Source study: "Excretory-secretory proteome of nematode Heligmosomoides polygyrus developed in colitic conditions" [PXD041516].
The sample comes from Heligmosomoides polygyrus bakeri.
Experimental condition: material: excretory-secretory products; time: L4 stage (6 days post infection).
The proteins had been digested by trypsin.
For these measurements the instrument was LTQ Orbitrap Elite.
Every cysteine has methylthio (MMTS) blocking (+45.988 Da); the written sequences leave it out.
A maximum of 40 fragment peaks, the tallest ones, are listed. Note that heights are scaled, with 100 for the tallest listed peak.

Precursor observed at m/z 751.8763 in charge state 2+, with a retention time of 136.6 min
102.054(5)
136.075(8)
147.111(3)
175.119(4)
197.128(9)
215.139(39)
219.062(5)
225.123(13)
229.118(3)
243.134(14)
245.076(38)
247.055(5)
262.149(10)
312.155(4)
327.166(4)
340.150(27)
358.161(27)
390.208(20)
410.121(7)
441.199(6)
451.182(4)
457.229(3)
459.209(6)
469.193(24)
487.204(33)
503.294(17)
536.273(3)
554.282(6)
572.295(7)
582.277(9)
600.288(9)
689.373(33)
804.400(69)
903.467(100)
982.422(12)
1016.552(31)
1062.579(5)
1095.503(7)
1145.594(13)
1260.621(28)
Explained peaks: y7 (903.467); y6 (804.400); a2 (215.139); DE internal (245.076); b4 (487.204); y5 (689.373); y8 (1016.552); y10 (1260.621); b3 (358.161); b3-H2O (340.150); b4-H2O (469.193); y3 (390.208); y4 (503.294); b2 (243.134); y9 (1145.594); b2-H2O (225.123); y2 (262.149); b5 (600.288); b5-H2O (582.277); a5 (572.295); a4 (459.209); a1 (102.054); y1 (175.119); LD internal (229.118); DEIV internal (457.229)
Suggested sequence: ELDEIVDWIQSR
Conf.: 0.99
Theoretical neutral mass: 1501.7413 Da
Precursor error: -2.1 ppm